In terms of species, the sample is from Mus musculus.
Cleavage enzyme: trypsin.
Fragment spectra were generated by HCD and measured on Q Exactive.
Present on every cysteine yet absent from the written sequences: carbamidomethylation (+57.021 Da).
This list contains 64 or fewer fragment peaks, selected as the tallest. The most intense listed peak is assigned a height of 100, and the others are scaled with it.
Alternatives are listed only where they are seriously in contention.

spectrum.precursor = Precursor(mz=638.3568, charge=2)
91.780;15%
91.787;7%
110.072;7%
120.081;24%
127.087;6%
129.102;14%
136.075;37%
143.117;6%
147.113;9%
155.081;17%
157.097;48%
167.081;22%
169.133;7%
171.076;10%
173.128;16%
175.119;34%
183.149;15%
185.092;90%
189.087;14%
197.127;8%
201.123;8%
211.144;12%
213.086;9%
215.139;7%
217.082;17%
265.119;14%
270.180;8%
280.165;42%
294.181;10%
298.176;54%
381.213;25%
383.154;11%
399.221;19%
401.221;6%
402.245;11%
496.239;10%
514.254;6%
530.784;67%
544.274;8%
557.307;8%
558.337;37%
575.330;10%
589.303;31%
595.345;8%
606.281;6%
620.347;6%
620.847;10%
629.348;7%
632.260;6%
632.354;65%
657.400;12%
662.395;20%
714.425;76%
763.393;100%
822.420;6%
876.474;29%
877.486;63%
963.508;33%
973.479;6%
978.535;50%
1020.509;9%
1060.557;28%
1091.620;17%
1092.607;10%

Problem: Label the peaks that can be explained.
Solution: 185.092 b2; 714.425 y7; 877.486 y8; 298.176 b3; 978.535 y9; 157.097 a2; 280.165 b3-H2O; 136.075 Y immonium; 558.337 y5; 175.119 y1; 381.213 b4-H2O; 167.081 b2-H2O; 399.221 b4; 1091.620 y10; 183.149 int(PL-CO); 265.119 int(TY); 211.144 int(PL); 657.400 y6; 402.245 y3; 544.274 b5-H2O; 270.180 a3; 197.127 int(LT-H2O); 629.348 parent-H2O 2+; 215.139 int(LT)

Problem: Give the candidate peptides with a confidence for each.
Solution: SPLTYGVGVLNR, probability 99%
Further peaks fit a co-eluting peptide: TDPSIMGGMIVR/2 at m/z 638.82, with 217.082 b2; 514.254 b5; 575.330 y5; 632.354 y6; 763.393 y7; 876.474 y8; 963.508 y9; 1060.557 y10